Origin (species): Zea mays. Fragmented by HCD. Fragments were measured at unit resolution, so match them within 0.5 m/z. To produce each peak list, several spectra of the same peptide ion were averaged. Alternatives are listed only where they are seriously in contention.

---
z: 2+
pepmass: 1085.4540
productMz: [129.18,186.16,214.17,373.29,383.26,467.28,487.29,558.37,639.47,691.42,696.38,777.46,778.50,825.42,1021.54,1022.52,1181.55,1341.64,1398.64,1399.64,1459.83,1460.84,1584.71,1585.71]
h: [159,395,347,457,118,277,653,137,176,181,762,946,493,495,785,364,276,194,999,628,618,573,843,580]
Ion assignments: y3 +C[+57.0215]C[+57.0215]K (467.28), y5 +AT (639.47), y6 +G (696.38), y7 +E (825.42), y9 +PV (1021.54), y10 +C[+57.0215] (1181.55), y11 +C[+57.0215] (1341.64), y12 +G (1398.64), y13 +W (1584.71), b2 +NV (214.17), b4 +C[+57.0215]L (487.29), y1-H2O (129.18), a2 (186.16), a5 (558.37), y9 iso1 (1022.52), y12 iso1 (1399.64), y13 iso1 (1585.71)
Proposed peptide: NVC[+57.0215]LVWGC[+57.0215]C[+57.0215]PVEGATC[+57.0215]C[+57.0215]K
ID confidence: near certain, 99%
Competing matches: none close
Chemical formula: C88H140N26O28S5; Calculated mass: 2168.8934 Da; Cleavages seen: 11 of 17; Order not fixed by the main ion series: N1-V2, C3-L4, P10-V11, A14-T15, C16-K18